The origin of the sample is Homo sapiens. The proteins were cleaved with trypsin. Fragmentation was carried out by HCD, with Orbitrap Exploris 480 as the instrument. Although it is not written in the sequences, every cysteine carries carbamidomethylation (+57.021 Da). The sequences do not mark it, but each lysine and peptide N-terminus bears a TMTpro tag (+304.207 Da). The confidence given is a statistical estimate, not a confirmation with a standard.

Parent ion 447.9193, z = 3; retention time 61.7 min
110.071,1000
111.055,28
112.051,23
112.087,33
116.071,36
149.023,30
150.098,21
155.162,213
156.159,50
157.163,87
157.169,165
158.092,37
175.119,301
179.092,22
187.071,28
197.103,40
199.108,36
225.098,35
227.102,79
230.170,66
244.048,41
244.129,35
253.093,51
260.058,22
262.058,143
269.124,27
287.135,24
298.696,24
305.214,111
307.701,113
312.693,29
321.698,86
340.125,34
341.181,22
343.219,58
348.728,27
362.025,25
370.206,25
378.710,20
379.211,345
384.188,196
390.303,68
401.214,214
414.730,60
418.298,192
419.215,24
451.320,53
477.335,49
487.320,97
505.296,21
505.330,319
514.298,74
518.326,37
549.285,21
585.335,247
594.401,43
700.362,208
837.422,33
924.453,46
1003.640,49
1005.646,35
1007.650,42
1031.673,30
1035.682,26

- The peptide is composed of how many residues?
  The peptide is 9 residues long.

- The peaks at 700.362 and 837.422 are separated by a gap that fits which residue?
  The observed gap, 137.060, agrees with the residue mass of histidine (H), 137.059.

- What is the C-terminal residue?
  That is arginine (R).

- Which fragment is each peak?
  immonium H at 110.071, immonium R-17 at 112.087, y(1)-17 at 158.092, y(1) at 175.119, DA internal at 187.071, SH-28 internal at 197.103, PE-28 internal at 199.108, SH internal at 225.098, PE internal at 227.102, HD internal at 253.093, y(2)-17 at 287.135, tag ion at 305.214, b(3)-18^2 at 312.693, b(3)^2 at 321.698, SHD internal at 340.125, b(4)-18^2 at 370.206, b(4)^2 at 379.211, y(3)-17 at 384.188, a(1) at 390.303, y(3) at 401.214, b(5)^2 at 414.730, b(1) at 418.298, y(7)^2 at 419.215, a(2) at 477.335, b(2)-18 at 487.320, b(2) at 505.330, y(4) at 514.298, y(5) at 585.335, y(6) at 700.362, y(7) at 837.422, y(8) at 924.453

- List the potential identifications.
  1. LSHDALPER [confident]

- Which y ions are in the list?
  y1, y3, y4, y5, y6, y7 and y8.

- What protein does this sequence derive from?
  Alpha-mannosidase 2x (MAN2A2, P49641), residues 630 to 638.

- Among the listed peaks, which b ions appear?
  b1, b2, b3, b4 and b5.